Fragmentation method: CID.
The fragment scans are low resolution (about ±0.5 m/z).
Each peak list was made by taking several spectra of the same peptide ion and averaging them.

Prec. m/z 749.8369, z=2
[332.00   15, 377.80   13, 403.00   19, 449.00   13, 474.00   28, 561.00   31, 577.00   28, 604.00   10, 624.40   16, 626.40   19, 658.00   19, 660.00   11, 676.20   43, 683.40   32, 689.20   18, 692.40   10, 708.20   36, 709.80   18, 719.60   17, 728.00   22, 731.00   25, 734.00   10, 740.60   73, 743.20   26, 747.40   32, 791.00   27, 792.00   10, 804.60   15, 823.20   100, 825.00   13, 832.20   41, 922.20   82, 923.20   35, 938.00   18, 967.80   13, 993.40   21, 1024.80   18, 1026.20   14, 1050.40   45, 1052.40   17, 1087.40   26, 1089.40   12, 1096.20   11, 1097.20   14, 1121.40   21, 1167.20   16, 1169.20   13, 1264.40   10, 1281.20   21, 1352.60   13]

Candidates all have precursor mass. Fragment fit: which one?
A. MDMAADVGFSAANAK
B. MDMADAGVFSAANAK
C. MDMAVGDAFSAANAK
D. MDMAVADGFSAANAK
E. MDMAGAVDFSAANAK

MDMAGAVDFSAANAK, labeled E.

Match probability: 99%
Fragment assignments:
823.20 → y8+
922.20 → y9+
740.60 → parent-H2O++
1050.40 → y11+
676.20 → b7+
708.20 → y7+
923.20 → y9+ isotope
561.00 → y6+
474.00 → y5+
577.00 → b6+
791.00 → b8+
1281.20 → b13+
993.40 → y10+
1121.40 → y12+
658.00 → b7-H2O+
403.00 → y4+
938.00 → b9+
1167.20 → b12+
332.00 → y3+
377.80 → b3+
449.00 → b4+
1096.20 → b11+
792.00 → b8+ isotope
1264.40 → b13-NH3+